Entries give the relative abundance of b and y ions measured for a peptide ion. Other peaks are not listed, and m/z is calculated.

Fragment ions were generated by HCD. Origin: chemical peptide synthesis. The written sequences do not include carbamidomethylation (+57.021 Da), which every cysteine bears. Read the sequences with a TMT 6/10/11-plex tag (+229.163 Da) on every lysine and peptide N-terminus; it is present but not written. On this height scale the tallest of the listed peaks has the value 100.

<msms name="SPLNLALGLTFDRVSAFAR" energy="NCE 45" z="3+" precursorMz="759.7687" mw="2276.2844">
<mzs>995.609 981.052 938.587 932.526 875.984 825.503 818.962 806.463 762.420 754.466 726.902 670.359 650.362 641.382 551.294 527.339 414.255 403.735 393.224 317.202 246.156 175.119</mzs>
<intensities>6 7 6 2 5 29 3 7 5 28 3 4 27 100 15 30 6 21 4 50 6 61</intensities>
<ann>"b8+" "y18++" "b7+" "y17++" "y16++" "b6+" "y15++" "y7+" "y14++" "b5+" "y13++" "y12++" "y6+" "b4+" "y5+" "b3+" "b2+" "y7++" "y3+" "b1+" "y2+" "y1+"</ann>
</msms>

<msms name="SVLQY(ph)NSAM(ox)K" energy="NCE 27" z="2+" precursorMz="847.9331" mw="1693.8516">
<mzs>1378.664 1319.590 1279.595 1172.555 1166.511 1101.518 1038.453 1014.486 900.443 795.423 681.380 657.413 640.301 594.348 529.355 523.311 416.271 376.276 317.202</mzs>
<intensities>10 9 34 9 11 5 14 9 11 17 12 31 2 12 55 20 100 47 37</intensities>
<ann>"y9+" "b9+" "y8+" "b8+" "y7+" "b7+" "y6+" "b6+" "b5+" "y5+" "y4+" "b4+" "y8++" "y3+" "b3+" "y2+" "b2+" "y1+" "b1+"</ann>
</msms>

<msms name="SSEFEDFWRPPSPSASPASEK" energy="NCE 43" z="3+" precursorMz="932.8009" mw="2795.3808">
<mzs>1413.664 1383.732 1286.679 1257.562 1189.626 1132.563 1102.594 1071.483 1005.541 994.507 936.994 924.415 918.509 847.472 809.388 760.440 707.335 692.370 680.345 663.387 592.350 551.801 533.277 404.234 380.724 376.276 332.197 317.202</mzs>
<intensities>3 9 4 7 4 3 15 22 6 3 8 100 5 16 19 52 6 8 24 10 27 2 58 27 2 53 3 39</intensities>
<ann>"b9+" "y12+" "y11+" "b8+" "y10+" "y18++" "y9+" "b7+" "y8+" "y16++" "y15++" "b6+" "y7+" "y6+" "b5+" "y5+" "b9++" "y12++" "b4+" "y4+" "y3+" "y9++" "b3+" "b2+" "y5++" "y1+" "y4++" "b1+"</ann>
</msms>

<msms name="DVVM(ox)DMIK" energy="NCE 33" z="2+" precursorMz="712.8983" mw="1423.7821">
<mzs>1080.599 1049.521 981.531 936.437 882.463 805.396 735.427 690.369 620.400 543.334 489.360 444.266 376.276 345.197</mzs>
<intensities>3 6 4 7 6 19 23 6 86 55 23 73 100 98</intensities>
<ann>"y7+" "b7+" "y6+" "b6+" "y5+" "b5+" "y4+" "b4+" "y3+" "b3+" "y2+" "b2+" "y1+" "b1+"</ann>
</msms>

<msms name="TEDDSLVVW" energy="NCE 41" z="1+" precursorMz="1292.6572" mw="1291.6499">
<mzs>989.499 890.430 777.346 690.314 575.287 460.260 331.218</mzs>
<intensities>4 19 66 100 30 10 15</intensities>
<ann>"b7+" "b6+" "b5+" "b4+" "b3+" "b2+" "b1+"</ann>
</msms>

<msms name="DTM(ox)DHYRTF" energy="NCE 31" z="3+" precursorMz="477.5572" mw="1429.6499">
<mzs>838.384 723.357 708.307 593.280 586.298 543.737 446.245 423.235 423.187 419.696 362.182 345.197 267.134 166.086</mzs>
<intensities>18 30 20 7 100 6 26 20 6 9 39 22 4 9</intensities>
<ann>"y6+" "y5+" "b4+" "b3+" "y4+" "y8++" "b2+" "y3+" "b5++" "y6++" "y5++" "b1+" "y2+" "y1+"</ann>
</msms>

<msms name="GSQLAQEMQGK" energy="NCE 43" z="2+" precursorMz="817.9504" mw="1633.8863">
<mzs>1261.677 1202.604 1133.619 1074.545 1020.535 949.497 943.505 821.439 814.462 692.396 686.403 615.366 561.356 502.282 433.297 376.276 374.224 287.192</mzs>
<intensities>1 3 3 8 9 7 26 13 27 21 38 57 22 100 49 25 43 26</intensities>
<ann>"y9+" "b9+" "y8+" "b8+" "y7+" "y6+" "b7+" "y5+" "b6+" "y4+" "b5+" "b4+" "y3+" "b3+" "y2+" "y1+" "b2+" "b1+"</ann>
</msms>

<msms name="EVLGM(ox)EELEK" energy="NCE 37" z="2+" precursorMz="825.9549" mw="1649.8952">
<mzs>1292.697 1275.634 1193.629 1146.591 1080.544 1033.507 904.465 876.488 775.422 747.445 628.387 618.402 571.365 505.318 458.281 376.276 359.213</mzs>
<intensities>1 2 3 2 4 4 3 18 3 19 28 28 45 27 80 56 100</intensities>
<ann>"y9+" "b9+" "y8+" "b8+" "y7+" "b7+" "b6+" "y5+" "b5+" "y4+" "b4+" "y3+" "b3+" "y2+" "b2+" "y1+" "b1+"</ann>
</msms>

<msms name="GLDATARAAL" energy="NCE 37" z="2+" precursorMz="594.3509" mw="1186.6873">
<mzs>985.563 901.510 788.426 758.425 687.387 673.399 602.362 586.340 528.804 515.303 501.314 493.285 457.766 430.277 400.276 287.192 274.176 203.139 132.102</mzs>
<intensities>2 7 14 18 42 87 5 34 15 100 5 9 50 13 12 18 2 13 9</intensities>
<ann>"b8+" "y9+" "y8+" "b6+" "b5+" "y7+" "y6+" "b4+" "b9++" "b3+" "y5+" "b8++" "b7++" "y4+" "b2+" "b1+" "y3+" "y2+" "y1+"</ann>
</msms>

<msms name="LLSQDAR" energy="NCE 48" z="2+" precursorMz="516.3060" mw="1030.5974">
<mzs>786.456 689.358 671.429 576.274 543.370 456.338 361.183 343.254 246.156 175.119</mzs>
<intensities>2 1 1 2 7 15 2 34 100 50</intensities>
<ann>"b5+" "y6+" "b4+" "y5+" "b3+" "b2+" "y3+" "b1+" "y2+" "y1+"</ann>
</msms>

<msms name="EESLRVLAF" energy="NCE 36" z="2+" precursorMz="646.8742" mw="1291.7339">
<mzs>1056.625 943.541 934.536 844.473 805.493 718.461 688.371 605.377 575.287 564.335 528.816 488.255 472.274 449.276 422.740 359.213 350.207 237.123 166.086</mzs>
<intensities>4 5 64 4 49 9 38 7 67 55 51 40 24 4 100 33 4 29 31</intensities>
<ann>"b7+" "b6+" "y8+" "b5+" "y7+" "y6+" "b4+" "y5+" "b3+" "b8++" "b7++" "b2+" "b6++" "y4+" "b5++" "b1+" "y3+" "y2+" "y1+"</ann>
</msms>

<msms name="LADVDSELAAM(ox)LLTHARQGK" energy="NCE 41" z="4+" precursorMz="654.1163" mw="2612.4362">
<mzs>1143.609 1072.572 959.488 925.553 830.446 771.443 743.414 735.924 700.406 628.387 626.888 570.346 561.356 529.318 513.804 463.280 433.297 414.291 394.751 376.276 343.254</mzs>
<intensities>7 9 91 7 45 26 81 16 22 47 62 68 19 100 49 31 12 15 13 38 24</intensities>
<ann>"b9+" "b8+" "b7+" "y6+" "b6+" "y12++" "b5+" "y11++" "y10++" "b4+" "y9++" "y8++" "y3+" "b3+" "y7++" "y6++" "y2+" "b2+" "y5++" "y1+" "b1+"</ann>
</msms>

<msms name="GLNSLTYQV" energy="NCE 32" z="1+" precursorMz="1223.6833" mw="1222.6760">
<mzs>1106.604 978.546 815.482 714.435 601.351 514.319 400.276 287.192</mzs>
<intensities>44 47 100 92 99 54 25 19</intensities>
<ann>"b8+" "b7+" "b6+" "b5+" "b4+" "b3+" "b2+" "b1+"</ann>
</msms>